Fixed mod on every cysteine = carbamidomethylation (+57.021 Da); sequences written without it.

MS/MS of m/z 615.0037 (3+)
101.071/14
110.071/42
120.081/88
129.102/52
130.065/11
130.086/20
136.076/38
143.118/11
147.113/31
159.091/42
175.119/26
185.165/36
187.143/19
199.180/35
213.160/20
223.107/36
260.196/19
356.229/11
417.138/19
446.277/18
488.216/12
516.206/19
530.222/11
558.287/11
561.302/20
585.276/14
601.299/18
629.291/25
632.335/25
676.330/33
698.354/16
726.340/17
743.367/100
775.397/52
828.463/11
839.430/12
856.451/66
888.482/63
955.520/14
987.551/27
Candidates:
* KVQSDGQIVLVDDWIK, probability 0.99
Matched intensity: 63% | Backbone bonds with an ion: 11 of 15 | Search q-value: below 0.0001 | From protein: ATP-dependent RNA helicase A (DHX9, Q08211) | Protein's organism: Homo sapiens
Identified fragments:
ion	m/z
immonium Q	101.071
y1-H2O	129.102
y1-NH3	130.086
y1	147.113
immonium W	159.091
internal-IV-CO	185.165
internal-IV	213.160
y2	260.196
b3	356.229
internal-DDW	417.138
y3	446.277
internal-VDDW	516.206
internal-DDWI	530.222
b5	558.287
y4	561.302
y5	676.330
b7-NH3	726.340
b7	743.367
y6	775.397
b8-NH3	839.430
b8	856.451
y7	888.482
b9	955.520
y8	987.551

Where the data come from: The material is from Homo sapiens. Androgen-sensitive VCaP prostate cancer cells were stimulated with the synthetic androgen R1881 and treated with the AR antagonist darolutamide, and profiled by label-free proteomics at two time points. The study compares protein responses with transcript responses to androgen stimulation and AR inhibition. Protease used: trypsin. The peptide ions were fragmented by HCD; the mass spectrometer was Q Exactive Plus.